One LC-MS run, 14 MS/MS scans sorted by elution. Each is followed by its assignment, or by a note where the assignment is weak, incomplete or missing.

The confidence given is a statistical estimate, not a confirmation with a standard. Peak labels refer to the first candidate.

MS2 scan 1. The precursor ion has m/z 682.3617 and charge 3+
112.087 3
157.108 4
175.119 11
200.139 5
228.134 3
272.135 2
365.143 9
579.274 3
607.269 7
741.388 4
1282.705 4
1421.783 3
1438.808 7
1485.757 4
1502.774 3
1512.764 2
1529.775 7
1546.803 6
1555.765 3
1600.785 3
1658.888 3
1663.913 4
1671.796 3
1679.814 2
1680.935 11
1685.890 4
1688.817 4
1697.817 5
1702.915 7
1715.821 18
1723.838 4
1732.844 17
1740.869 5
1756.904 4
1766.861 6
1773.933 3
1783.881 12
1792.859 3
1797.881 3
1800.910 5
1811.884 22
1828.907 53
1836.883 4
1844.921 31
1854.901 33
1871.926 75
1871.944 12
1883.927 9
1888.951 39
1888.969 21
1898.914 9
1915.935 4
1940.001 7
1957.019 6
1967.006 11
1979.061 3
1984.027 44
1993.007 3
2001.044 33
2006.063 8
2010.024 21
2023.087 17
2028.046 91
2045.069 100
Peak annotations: -
Rank 1: unidentified

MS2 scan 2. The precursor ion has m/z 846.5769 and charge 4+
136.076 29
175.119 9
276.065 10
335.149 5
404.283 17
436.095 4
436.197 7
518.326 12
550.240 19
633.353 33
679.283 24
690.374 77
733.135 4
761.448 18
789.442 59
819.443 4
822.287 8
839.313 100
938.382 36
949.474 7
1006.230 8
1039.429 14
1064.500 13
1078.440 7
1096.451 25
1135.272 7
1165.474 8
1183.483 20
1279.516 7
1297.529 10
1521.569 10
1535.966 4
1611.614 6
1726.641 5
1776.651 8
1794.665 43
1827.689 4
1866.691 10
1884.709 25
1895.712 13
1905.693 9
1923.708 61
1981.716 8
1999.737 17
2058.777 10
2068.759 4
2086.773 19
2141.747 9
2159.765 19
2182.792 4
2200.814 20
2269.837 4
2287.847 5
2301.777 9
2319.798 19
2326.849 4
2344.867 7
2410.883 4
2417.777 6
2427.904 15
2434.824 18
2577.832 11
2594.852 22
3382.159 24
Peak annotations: 175.119: y1, 335.149: y2, 436.197: y3, 550.240: y4, 679.283: y5, 839.313: y6, 938.382: y7, 1039.429: y8, 1096.451: y9, 1183.483: y10, 1297.529: y11, 1726.641: y14, 1827.689: y15, 1884.709: y16, 1999.737: y17, 2159.765: y18, 2319.798: y19, 2434.824: y20, 2594.852: y21, 404.283: b1, 518.326: b2, 633.353: b3, 690.374: b4, 789.442: b5, 949.474: b6, 1064.500: b7, 1794.665: b13, 1923.708: b14, 2086.773: b15, 2200.814: b16, 2287.847: b17, 2344.867: b18, 822.287: y6-17, 1078.440: y9-18, 1165.474: y10-18, 1279.516: y11-18, 1866.691: y16-18, 1981.716: y17-18, 2141.747: y18-18, 2301.777: y19-18, 2417.777: y20-17, 2577.832: y21-17, 1776.651: b13-18, 1905.693: b14-18, 2068.759: b15-18, 2182.792: b16-18, 2269.837: b17-18, 2326.849: b18-18, 2427.904: b19-18, 761.448: a5, 1895.712: a14, 2058.777: a15, 276.065: C[Carbamidomethyl]D internal, 436.095: C[Carbamidomethyl]DC[Carbamidomethyl] internal, 136.076: imm Y
Rank 1: [TMTpro]-VNDGVC[Carbamidomethyl]DC[Carbamidomethyl]C[Carbamidomethyl]DGTDEYNSGTVC[Carbamidomethyl]ENTC[Carbamidomethyl]R + a sodium ion in place of a proton (+21.982 Da) (site open) (0.90)

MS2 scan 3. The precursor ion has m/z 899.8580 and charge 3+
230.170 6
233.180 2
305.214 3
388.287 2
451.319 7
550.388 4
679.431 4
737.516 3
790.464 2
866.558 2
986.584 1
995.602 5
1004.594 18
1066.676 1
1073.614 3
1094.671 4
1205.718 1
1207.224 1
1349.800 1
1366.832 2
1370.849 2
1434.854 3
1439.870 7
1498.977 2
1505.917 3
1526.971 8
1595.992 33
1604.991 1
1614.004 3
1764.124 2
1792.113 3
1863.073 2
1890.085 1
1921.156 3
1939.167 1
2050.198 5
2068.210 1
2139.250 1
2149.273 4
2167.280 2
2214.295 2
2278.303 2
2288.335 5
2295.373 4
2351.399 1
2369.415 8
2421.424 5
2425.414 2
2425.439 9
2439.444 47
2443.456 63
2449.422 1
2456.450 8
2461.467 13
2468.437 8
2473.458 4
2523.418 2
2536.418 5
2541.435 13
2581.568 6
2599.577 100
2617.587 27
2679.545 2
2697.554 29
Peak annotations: 451.319: y1, 550.388: y2, 679.431: y3, 1004.594: y6, 737.516: b1, 866.558: b2, 995.602: b3, 1094.671: b4, 1526.971: b5, 1890.085: b8, 790.464: y4-18, 986.584: y6-18, 1073.614: y7-98, 1505.917: y8-98, 1604.991: y9-98, 1863.073: y11-98, 1595.992: b6-98, 1792.113: b8-98, 1921.156: b9-98, 2050.198: b10-98, 2149.273: b11-98, 1066.676: a4, 1498.977: a5, 2697.554: precursor, 305.214: tag ion
Rank 1: [TMTpro]-K[TMTpro]EEVK[TMTpro]S[Phospho]PVEEVK[TMTpro] (0.99)

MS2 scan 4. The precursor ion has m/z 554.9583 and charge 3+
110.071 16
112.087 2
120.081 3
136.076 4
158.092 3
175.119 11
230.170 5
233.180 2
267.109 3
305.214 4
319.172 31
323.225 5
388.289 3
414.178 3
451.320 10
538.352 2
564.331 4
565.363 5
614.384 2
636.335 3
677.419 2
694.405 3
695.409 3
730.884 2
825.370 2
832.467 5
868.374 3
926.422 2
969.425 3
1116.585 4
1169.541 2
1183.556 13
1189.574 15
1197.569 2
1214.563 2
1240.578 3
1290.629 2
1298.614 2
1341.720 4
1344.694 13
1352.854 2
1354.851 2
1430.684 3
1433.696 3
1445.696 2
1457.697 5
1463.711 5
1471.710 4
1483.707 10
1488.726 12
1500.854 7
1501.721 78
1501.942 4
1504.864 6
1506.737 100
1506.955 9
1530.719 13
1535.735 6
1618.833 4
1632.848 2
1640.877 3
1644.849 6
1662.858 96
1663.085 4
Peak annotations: 175.119: y1, 319.172: y3, 564.331: b3, 677.419: b4, 1344.694: b11, 158.092: y1-17, 868.374: y9-17, 969.425: y10-17, 1169.541: y12-17, 1240.578: y13-17, 1662.858: precursor, 112.087: imm R-17, 305.214: tag ion
Rank 1: [TMTpro]-TASLTSAASIDGSR + a sodium ion in place of a proton (+21.982 Da) (site open) (0.30)

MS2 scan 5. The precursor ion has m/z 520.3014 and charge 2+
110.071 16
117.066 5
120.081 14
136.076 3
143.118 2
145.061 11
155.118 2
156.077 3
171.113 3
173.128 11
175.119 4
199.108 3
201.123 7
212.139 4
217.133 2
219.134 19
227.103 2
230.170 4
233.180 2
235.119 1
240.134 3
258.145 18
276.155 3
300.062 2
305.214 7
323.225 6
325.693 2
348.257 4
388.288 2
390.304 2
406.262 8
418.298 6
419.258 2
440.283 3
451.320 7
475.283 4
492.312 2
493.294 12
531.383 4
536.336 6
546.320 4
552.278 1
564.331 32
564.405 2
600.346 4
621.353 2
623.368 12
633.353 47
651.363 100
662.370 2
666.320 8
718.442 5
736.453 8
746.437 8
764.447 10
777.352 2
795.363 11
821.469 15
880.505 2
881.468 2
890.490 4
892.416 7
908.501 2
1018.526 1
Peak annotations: 219.134: y2, 276.155: y3, 406.262: b1, 493.294: b2, 564.331: b3, 651.363: b4, 764.447: b5, 821.469: b6, 908.501: b7, 201.123: y2-18, 258.145: y3-18, 475.283: b2-18, 546.320: b3-18, 633.353: b4-18, 746.437: b5-18, 890.490: b7-18, 536.336: a3, 623.368: a4, 736.453: a5, 880.505: a7, 117.066: GS-28 internal, 143.118: IG-28 internal, 145.061: GS internal, 171.113: IG internal, 305.214: tag ion
Rank 1: [TMTpro]-TSASIGSL (0.99)

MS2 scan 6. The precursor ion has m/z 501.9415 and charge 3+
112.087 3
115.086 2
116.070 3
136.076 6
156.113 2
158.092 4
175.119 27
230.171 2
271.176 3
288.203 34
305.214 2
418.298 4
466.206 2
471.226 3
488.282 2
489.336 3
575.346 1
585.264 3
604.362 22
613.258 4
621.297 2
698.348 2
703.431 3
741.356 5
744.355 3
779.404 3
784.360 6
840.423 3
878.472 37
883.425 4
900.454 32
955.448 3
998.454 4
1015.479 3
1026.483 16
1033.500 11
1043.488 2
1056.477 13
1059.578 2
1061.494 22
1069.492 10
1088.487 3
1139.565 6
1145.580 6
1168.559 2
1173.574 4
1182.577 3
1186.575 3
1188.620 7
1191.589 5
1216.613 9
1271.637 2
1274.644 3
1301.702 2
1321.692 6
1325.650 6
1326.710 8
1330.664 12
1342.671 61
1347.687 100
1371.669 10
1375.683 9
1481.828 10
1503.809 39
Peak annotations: 175.119: y1, 288.203: y2, 488.282: y4, 779.404: y6, 878.472: y7, 1015.479: y8, 418.298: b1, 489.336: b2, 1216.613: b8, 158.092: y1-17, 271.176: y2-17, 998.454: y8-17, 1069.492: y9-17, 1188.620: a8, 1503.809: precursor, 112.087: imm R-17, 136.076: imm Y, 305.214: tag ion
Rank 1: [TMTpro]-LADVYQAELR with a sodium ion in place of a proton (+21.982 Da); the site is not settled (0.90)

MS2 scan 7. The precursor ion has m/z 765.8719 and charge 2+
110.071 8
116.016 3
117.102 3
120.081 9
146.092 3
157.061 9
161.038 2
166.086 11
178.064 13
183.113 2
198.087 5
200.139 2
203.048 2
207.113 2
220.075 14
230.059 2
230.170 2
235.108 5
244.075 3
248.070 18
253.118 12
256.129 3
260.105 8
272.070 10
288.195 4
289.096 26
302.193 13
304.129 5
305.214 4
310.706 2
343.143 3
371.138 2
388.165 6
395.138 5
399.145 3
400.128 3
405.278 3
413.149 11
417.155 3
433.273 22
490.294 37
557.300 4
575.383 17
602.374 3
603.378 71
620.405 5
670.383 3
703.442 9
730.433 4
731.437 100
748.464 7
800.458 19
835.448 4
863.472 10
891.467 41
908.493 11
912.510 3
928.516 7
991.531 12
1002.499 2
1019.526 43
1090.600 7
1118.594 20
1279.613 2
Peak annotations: 166.086: y1, 253.118: y2, 413.149: y3, 433.273: b1, 490.294: b2, 603.378: b3, 731.437: b4, 891.467: b5, 1019.526: b6, 1118.594: b7, 235.108: y2-18, 395.138: y3-18, 1002.499: b6-17, 405.278: a1, 575.383: a3, 703.442: a4, 863.472: a5, 991.531: a6, 1090.600: a7, 220.075: C[Carbamidomethyl]S-28 internal, 230.059: C[Carbamidomethyl]S-18 internal, 248.070: C[Carbamidomethyl]S internal, 260.105: VC[Carbamidomethyl] internal, 289.096: QC[Carbamidomethyl] internal, 388.165: C[Carbamidomethyl]QV internal, 417.155: QC[Carbamidomethyl]Q internal, 120.081: imm F, 305.214: tag ion
Rank 1: [TMTpro]-QGLQC[Carbamidomethyl]QVC[Carbamidomethyl]SF (0.99)

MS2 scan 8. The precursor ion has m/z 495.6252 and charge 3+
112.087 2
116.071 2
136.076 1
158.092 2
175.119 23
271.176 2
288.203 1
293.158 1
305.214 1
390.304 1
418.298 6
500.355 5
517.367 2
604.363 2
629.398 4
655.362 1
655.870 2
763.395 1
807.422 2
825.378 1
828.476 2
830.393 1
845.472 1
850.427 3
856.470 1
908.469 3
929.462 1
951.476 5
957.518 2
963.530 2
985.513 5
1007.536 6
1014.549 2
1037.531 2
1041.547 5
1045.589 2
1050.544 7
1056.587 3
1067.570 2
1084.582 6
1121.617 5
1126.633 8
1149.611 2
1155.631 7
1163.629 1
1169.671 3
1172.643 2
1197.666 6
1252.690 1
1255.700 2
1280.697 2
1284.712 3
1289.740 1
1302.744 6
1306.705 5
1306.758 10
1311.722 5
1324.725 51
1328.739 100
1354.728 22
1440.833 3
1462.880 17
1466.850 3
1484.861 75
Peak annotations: 175.119: y1, 288.203: y2, 500.355: y4, 629.398: y5, 1067.570: y9, 418.298: b1, 517.367: b2, 856.470: b5, 985.513: b6, 1084.582: b7, 1197.666: b8, 158.092: y1-17, 271.176: y2-17, 763.395: y6-17, 850.427: y7-17, 951.476: y8-17, 1050.544: y9-17, 390.304: a1, 828.476: a5, 957.518: a6, 1056.587: a7, 1169.671: a8, 1484.861: precursor, 112.087: imm R-17, 305.214: tag ion
Rank 1: [TMTpro]-IVTSEEVIIR with a sodium ion in place of a proton (+21.982 Da); the site is not settled (0.90)

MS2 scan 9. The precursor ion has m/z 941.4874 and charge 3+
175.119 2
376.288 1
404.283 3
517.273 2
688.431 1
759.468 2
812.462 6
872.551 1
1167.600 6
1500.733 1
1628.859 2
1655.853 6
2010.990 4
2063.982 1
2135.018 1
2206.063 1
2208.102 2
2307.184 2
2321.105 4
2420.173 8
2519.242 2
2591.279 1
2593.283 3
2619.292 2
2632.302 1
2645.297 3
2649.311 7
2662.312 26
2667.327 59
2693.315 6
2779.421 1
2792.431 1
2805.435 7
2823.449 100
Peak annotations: 175.119: y1, 517.273: y5, 812.462: y8, 1167.600: y11, 2063.982: y21, 2135.018: y22, 2206.063: y23, 404.283: b1, 688.431: b4, 759.468: b5, 872.551: b6, 1655.853: b15, 2010.990: b18, 376.288: a1
Rank 1: [TMTpro]-VVNAAIATASSASGEPEEPVVPSASR plus a sodium ion in place of a proton (+21.982 Da), site not determined (0.40)

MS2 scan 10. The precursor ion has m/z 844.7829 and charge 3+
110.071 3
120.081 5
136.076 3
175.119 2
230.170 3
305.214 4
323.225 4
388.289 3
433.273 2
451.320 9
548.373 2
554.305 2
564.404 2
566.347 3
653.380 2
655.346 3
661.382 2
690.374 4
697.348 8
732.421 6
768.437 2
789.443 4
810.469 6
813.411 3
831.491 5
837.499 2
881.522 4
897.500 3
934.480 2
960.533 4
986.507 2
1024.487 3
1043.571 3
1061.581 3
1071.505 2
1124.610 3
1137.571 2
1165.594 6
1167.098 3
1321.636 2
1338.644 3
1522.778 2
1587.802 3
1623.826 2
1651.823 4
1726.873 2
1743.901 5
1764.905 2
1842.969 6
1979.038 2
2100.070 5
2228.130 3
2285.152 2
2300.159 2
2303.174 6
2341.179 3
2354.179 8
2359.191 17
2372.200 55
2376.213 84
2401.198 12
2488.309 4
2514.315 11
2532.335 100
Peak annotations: -
Rank 1: unidentified

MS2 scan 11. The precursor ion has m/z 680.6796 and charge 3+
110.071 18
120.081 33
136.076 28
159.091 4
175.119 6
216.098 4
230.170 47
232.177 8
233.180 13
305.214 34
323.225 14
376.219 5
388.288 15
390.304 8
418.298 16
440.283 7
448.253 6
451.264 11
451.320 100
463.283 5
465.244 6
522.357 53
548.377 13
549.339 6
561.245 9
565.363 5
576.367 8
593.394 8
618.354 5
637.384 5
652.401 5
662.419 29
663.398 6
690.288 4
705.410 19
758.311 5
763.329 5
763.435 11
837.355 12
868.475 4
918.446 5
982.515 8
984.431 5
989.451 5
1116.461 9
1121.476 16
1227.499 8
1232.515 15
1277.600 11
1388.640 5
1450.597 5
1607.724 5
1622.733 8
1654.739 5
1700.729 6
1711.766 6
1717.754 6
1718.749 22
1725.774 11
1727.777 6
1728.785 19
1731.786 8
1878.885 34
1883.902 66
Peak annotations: 451.320: y1, 652.401: y4, 918.446: y6, 1277.600: y9, 1622.733: y12, 418.298: b1, 549.339: b2, 763.435: b4, 1388.640: b9, 390.304: a1, 305.214: tag ion
Rank 1: [TMTpro]-IMVDMLDEDGSGK[TMTpro] plus a sodium ion in place of a proton (+21.982 Da), site not determined (0.90)

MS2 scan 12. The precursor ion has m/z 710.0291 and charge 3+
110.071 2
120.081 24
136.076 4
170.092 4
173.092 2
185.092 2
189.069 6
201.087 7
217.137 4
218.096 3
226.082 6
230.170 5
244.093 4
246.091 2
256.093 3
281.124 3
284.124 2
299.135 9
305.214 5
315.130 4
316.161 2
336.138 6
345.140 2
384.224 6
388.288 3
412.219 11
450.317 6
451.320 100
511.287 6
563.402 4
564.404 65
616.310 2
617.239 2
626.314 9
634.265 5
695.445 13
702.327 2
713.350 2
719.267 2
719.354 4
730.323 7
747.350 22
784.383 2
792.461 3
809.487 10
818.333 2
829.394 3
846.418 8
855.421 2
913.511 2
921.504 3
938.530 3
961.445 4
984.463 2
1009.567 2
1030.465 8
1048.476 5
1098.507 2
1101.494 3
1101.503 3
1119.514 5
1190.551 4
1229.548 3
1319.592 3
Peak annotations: 451.320: y1, 564.404: y2, 695.445: y3, 809.487: y4, 938.530: y5, 1009.567: y6, 189.069: b2, 336.138: b3, 634.265: b6, 747.350: b7, 846.418: b8, 961.445: b9, 1048.476: b10, 1119.514: b11, 1190.551: b12, 1319.592: b13, 792.461: y4-17, 921.504: y5-17, 617.239: b6-17, 730.323: b7-17, 829.394: b8-17, 1030.465: b10-18, 1101.503: b11-18, 719.354: a7, 173.092: AE-28 internal, 185.092: PS internal, 201.087: AE internal, 218.096: NM-28 internal, 226.082: EN-18 internal, 244.093: EN internal, 246.091: NM internal, 281.124: PSN-18 internal, 299.135: PSN internal, 315.130: AEN internal, 345.140: DSAA internal, 412.219: PSNI internal, 511.287: PSNIV internal, 626.314: PSNIVD internal, 120.081: imm F, 305.214: tag ion
Rank 1: MGFPSNIVDSAAENMIK[TMTpro] (0.99)

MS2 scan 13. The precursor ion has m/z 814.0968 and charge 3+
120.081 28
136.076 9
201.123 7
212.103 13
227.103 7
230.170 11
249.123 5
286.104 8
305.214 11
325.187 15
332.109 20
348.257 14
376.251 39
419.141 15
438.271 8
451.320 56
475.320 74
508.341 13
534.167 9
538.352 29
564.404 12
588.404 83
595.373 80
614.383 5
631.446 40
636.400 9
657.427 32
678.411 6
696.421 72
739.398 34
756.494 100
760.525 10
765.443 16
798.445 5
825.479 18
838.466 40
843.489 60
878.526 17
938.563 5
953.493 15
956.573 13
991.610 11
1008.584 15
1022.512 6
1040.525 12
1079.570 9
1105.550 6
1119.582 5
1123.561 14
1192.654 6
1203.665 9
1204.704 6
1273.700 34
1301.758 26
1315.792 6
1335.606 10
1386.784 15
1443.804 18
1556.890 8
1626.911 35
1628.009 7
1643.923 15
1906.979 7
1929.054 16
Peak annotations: 451.320: y1, 538.352: y2, 595.373: y3, 696.421: y4, 843.489: y5, 956.573: y6, 376.251: b1, 475.320: b2, 588.404: b3, 739.398: b4, 838.466: b5, 953.493: b6, 1040.525: b7, 678.411: y4-18, 825.479: y5-18, 938.563: y6-18, 1022.512: b7-18, 1123.561: b8-18, 348.257: a1, 249.123: FT internal, 332.109: TDD internal, 419.141: DSTD internal, 120.081: imm F, 305.214: tag ion
Rank 1: [TMTpro]-AVLC[Trioxidation]VDSTDDLLFTGSK[TMTpro] (0.90)

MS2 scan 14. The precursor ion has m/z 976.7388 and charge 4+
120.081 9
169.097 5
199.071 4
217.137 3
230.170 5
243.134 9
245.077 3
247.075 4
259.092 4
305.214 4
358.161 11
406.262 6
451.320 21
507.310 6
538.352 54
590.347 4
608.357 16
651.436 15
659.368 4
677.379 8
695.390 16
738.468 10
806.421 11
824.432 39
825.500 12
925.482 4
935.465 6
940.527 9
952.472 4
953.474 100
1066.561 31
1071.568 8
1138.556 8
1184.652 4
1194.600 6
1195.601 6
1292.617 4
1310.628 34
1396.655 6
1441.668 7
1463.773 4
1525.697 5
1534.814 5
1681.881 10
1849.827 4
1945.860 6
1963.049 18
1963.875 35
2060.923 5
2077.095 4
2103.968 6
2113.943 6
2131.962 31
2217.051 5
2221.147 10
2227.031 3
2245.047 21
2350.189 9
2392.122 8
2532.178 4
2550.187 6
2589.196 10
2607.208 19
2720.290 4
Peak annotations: 451.320: y1, 538.352: y2, 651.436: y3, 738.468: y4, 825.500: y5, 940.527: y6, 1071.568: y7, 1184.652: y8, 2350.189: y20, 406.262: b1, 507.310: b2, 608.357: b3, 695.390: b4, 824.432: b5, 953.474: b6, 1066.561: b7, 1195.601: b8, 1310.628: b9, 1441.668: b10, 1849.827: b14, 1963.875: b15, 2060.923: b16, 2131.962: b17, 2245.047: b18, 2392.122: b19, 2550.187: b21, 2607.208: b22, 2720.290: b23, 590.347: b3-18, 677.379: b4-18, 806.421: b5-18, 935.465: b6-18, 1292.617: b9-18, 1945.860: b15-18, 2113.943: b17-18, 2227.031: b18-18, 2532.178: b21-18, 2589.196: b22-18, 925.482: a6, 2103.968: a17, 2217.051: a18, 169.097: PA internal, 243.134: EL internal, 245.077: ED internal, 247.075: DM internal, 259.092: EE internal, 358.161: LED internal, 120.081: imm F, 305.214: tag ion
Rank 1: [TMTpro]-TTTSEELEDMLESGNPAIFASGIIMDSSISK[TMTpro] + a sodium ion in place of a proton (+21.982 Da) (site open) (0.90)

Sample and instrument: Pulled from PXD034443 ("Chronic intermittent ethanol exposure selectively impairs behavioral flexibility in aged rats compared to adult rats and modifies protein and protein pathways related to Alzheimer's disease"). Derived from Rattus norvegicus. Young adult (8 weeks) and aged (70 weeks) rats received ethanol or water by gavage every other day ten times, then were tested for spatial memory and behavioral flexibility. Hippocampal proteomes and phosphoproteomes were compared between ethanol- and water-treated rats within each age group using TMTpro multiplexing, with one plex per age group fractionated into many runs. Experimental condition: material: hippocampus; time: young adult (8 weeks old at start); tmt mix: ethanol gavage and water gavage rats; fraction: 23. Protease: trypsin. The peptides were measured on Q Exactive HF.